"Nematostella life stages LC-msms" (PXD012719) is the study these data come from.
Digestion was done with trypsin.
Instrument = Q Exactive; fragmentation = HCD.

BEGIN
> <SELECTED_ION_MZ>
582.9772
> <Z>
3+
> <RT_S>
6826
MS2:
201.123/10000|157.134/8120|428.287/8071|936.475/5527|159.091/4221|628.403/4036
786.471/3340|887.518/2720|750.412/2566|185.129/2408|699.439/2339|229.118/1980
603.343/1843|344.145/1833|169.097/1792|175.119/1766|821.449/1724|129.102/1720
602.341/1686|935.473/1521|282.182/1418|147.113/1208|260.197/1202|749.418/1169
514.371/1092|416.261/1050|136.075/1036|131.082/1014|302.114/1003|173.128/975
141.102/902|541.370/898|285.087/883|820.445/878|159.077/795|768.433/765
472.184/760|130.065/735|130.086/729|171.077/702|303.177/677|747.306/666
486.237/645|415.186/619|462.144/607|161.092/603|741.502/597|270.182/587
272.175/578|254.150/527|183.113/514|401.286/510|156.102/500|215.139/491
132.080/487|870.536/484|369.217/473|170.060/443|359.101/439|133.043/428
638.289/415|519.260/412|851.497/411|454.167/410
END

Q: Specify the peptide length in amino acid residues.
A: Length: 16 residues.

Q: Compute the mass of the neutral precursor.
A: The neutral mass is 1745.910 Da, from (m/z − 1.00728) × 3.

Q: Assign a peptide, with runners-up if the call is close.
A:
1. AIWDC(+57.02)TLTSASLPAIK (0.99)

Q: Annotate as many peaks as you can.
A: y1 = 147.113, y2 = 260.197, y4 = 428.287, y5 = 541.370, y6 = 628.403, y7 = 699.439, y8 = 786.471, y9 = 887.518, b2 = 185.129, b4 = 486.237, b6 = 747.306, y1-H2O = 129.102, y1-NH3 = 130.086, a2 = 157.134, int SA-CO = 131.082, int PA-CO = 141.102, int SA = 159.077, int PA = 169.097, int SL-CO = 173.128, int SL-H2O = 183.113, int SL = 201.123, int TL = 215.139, int LPA = 282.182, int WD = 302.114, int ASLP = 369.217, int WDC(+57.02) = 462.144, immonium C(cam) = 133.043, immonium W = 159.091
Likely also present: DIDAFWLQR/2 at m/z 582.30, with y1 = 175.119, b2 = 229.118, y2 = 303.177, b3 = 344.145, y3 = 416.261, y4 = 602.341, y6 = 820.445, y7 = 935.473